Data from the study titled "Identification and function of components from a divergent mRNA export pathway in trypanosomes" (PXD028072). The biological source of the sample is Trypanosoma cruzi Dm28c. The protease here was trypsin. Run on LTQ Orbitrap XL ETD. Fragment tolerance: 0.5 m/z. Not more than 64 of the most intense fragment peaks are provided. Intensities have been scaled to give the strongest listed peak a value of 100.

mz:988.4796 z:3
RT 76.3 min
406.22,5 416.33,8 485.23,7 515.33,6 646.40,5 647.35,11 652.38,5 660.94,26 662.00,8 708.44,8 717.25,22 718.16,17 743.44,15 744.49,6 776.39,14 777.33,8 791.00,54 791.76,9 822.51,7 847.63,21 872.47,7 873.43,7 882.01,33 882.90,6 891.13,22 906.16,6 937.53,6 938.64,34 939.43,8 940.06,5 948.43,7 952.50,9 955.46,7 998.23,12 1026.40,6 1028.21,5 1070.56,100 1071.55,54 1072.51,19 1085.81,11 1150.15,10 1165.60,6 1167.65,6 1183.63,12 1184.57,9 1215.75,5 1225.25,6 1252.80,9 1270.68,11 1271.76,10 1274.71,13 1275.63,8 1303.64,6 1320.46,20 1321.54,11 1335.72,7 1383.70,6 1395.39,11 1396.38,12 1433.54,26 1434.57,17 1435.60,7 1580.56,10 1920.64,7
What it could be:
#1 M[+15.9949]EEQLEDDENALFLSLTPEEVVQLR [almost certain]
Modifications: oxidation on M1
Chemical formula: C127H203N31O48S
Calculated mass: 2962.4117 Da
Error: +1.8 ppm
Cleavages seen: 16 of 24
Source protein: Uncharacterized protein (TCDM_07430, V5AUM8)
Location: 237-261
Taxon: Trypanosoma cruzi
Order taken from the database: M1-E3, D7-A11, E20-V21, Q23-L24
Assigned peaks:
- 416.33: y3
- 515.33: y4
- 743.44: y6
- 872.47: y7
- 485.23: y8²⁺
- 1070.56: y9
- 1183.63: y10
- 1270.68: y11
- 1383.70: y12
- 822.51: y14²⁺
- 1215.75: y21²⁺
- 406.22: b3
- 647.35: b5
- 776.39: b6
- 1320.46: b11
- 660.94: b11²⁺
- 1433.54: b12
- 717.25: b12²⁺
- 1580.56: b13
- 791.00: b13²⁺
- 847.63: b14²⁺
- 891.13: b15²⁺
- 998.23: b17²⁺
- 1225.25: b21²⁺
- 1274.71: b22²⁺
- 1395.39: b24²⁺
- 952.50: y8-NH3
- 1165.60: y10-H2O
- 906.16: y16-H2O²⁺
- 1028.21: y18-H2O²⁺
- 1150.15: y20-H2O²⁺
- 873.43: b7-H2O
- 708.44: b12-H2O²⁺
- 882.01: b15-H2O²⁺
- 938.64: b16-H2O²⁺
- 744.49: y6+i
- 777.33: b6+i
- 1071.55: y9+i
- 1184.57: y10+i
- 1271.76: y11+i
- 1321.54: b11+i
- 1434.57: b12+i